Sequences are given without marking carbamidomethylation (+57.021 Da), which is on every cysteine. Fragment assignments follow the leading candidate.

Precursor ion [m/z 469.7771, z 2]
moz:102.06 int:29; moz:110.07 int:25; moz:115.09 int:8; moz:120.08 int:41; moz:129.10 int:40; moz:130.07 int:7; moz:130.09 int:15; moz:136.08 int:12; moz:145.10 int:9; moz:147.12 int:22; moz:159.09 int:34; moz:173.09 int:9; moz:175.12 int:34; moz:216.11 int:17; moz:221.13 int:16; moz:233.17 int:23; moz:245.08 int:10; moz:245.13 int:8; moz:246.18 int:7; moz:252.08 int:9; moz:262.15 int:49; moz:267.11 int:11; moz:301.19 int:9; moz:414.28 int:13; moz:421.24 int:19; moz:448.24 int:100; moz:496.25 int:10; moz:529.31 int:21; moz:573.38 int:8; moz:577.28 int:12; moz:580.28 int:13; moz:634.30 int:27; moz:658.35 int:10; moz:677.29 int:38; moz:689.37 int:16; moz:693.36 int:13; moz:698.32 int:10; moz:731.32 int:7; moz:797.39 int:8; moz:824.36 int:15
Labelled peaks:
  147.12 y1 +K
  246.18 y2 +V
  267.11 b2 +HE
  580.28 b5 +IEA
  693.36 b6 +L
  129.10 y1-18
  130.09 y1-17
  102.06 immonium E
  110.07 immonium H
Candidates:
1. HEIEALVK [highly likely]
PTMs: none
Monoisotopic mass: 937.5233 Da
Intensity explained: 22%
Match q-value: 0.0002
Residues the ladder does not order: H1-E2, I3-A5
Another precursor seems to contribute: KTALDENGEWSR/3 at m/z 469.24, with y1 175.12, y2 262.15, b3 301.19, b4 414.28, y3 448.24, b5 529.31, y4 577.28, y5 634.30, b6 658.35

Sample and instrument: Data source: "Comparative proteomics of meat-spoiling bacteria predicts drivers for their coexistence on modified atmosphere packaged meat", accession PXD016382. Sample conditions: material: bacterial cells; medium: meat simulation medium; time: exponential growth phase. The peptides come from proteins digested with trypsin. Spectra were recorded on Q Exactive HF-X using HCD fragmentation.